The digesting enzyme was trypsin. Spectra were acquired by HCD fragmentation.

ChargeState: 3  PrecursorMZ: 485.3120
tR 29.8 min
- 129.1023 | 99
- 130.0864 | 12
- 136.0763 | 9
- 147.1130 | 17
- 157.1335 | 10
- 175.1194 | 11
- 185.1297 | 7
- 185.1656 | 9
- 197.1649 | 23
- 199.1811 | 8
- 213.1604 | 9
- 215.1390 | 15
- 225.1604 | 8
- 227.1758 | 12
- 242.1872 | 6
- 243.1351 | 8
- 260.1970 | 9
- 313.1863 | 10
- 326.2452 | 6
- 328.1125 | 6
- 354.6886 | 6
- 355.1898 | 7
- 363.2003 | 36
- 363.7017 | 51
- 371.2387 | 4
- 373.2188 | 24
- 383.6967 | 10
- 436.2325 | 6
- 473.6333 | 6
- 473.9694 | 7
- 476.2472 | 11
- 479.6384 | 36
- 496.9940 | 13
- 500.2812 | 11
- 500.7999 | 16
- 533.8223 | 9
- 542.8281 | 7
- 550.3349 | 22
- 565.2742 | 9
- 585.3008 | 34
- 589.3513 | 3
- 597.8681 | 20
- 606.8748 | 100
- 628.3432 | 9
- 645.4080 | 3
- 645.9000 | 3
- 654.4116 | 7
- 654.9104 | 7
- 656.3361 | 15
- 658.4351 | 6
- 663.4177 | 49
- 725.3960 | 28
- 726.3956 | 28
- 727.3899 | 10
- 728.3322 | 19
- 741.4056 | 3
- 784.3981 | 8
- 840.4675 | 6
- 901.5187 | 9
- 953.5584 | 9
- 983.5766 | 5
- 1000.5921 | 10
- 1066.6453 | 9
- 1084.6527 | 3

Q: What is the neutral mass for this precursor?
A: With 1.00728 as the proton mass, (m/z − 1.00728) × 3 = 1452.914 Da.

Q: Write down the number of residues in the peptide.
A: Length: 12 residues.

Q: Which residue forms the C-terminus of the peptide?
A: K, that is, lysine.

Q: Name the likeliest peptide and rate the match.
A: KILVVQDRNKLK, 99%

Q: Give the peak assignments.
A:
y1-H2O 129.1023
y1-NH3 130.0864
y1 147.1130
b2-NH3 225.1604
b2 242.1872
y2 260.1970
int. ILV 326.2452
precursor-NH3^3 479.6384
y8^2 500.7999
b9^2 533.8223
y9^2 550.3349
b10-NH3^2 589.3513
b10^2 597.8681
y10^2 606.8748
b11-H2O^2 645.4080
b11-NH3^2 645.9000
b11^2 654.4116
y11-NH3^2 654.9104
y5 658.4351
y11^2 663.4177
y7 901.5187
y8 1000.5921
b9 1066.6453

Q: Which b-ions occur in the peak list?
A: b2, b9, b10 and b11.

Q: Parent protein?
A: Nucleoside diphosphate-linked moiety X motif 6 (NUDT6, P53370), residues 157 to 168.